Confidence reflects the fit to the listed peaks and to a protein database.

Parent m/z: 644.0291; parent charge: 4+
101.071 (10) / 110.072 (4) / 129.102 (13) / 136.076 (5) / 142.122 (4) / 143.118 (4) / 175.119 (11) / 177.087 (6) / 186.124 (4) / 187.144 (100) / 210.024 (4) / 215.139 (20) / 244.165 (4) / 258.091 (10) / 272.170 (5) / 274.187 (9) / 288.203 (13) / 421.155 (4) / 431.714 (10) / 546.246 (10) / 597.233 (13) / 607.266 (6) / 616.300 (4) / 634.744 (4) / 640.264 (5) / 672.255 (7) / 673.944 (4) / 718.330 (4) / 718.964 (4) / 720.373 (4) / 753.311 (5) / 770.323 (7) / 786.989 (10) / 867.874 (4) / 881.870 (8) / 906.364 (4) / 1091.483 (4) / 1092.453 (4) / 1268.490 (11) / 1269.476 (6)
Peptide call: TLTSGGHAEHEGKPYC[+57.0215]NHPC[+57.0215]YSA - low
Measured neutral mass: 2572.087 Da
Fragment matches: y2 +SA 177.087, y5 +PC[+57.0215]Y 597.233, y10 1268.490, y10^2 634.744, y20^3 753.311, y21^3 +T 786.989, b2 +TL 215.139, a2 187.144, int(GK) 186.124, int(PC[+57.0215]) 258.091, int(PYC[+57.0215]) 421.155, int(PYC[+57.0215]NH) 672.255, H immonium 110.072, Y immonium 136.076

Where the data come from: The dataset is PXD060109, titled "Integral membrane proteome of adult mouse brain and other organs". The specimen is from Mus musculus. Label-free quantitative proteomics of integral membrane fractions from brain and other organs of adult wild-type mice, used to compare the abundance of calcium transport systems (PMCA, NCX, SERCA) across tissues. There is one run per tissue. Sample conditions: genotype: wild type; material: spleen; extract: integral membrane fraction (carbonate-extracted); time: adult. Protease for the digest: trypsin.